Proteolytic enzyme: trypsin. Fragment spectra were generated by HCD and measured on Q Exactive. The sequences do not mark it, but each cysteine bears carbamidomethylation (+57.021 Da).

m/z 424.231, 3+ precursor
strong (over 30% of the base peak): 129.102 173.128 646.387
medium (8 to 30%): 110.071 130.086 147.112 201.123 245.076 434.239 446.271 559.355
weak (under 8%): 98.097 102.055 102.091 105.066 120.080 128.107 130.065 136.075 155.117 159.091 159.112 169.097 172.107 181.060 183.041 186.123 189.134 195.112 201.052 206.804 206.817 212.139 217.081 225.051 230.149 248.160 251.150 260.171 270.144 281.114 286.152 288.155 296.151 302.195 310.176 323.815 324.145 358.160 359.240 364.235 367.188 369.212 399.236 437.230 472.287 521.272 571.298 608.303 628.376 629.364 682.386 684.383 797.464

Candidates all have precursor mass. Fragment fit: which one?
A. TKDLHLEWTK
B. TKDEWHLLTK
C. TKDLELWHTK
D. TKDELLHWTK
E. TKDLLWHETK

Answer: D
Matched b and y ions: 5 for A, 6 for B, 7 for C, 10 for D and 4 for E.

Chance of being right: 0.99
Fragment ions:
- immonium E, 102.055
- immonium H, 110.071
- y1-H2O, 129.102
- y1-NH3, 130.086
- y1, 147.112
- immonium W, 159.091
- b2-H2O, 212.139
- b2, 230.149
- y2, 248.160
- y4++, 286.152
- y6++, 399.236
- y3, 434.239
- y8++, 521.272
- y4, 571.298
- y5, 684.383
- y6, 797.464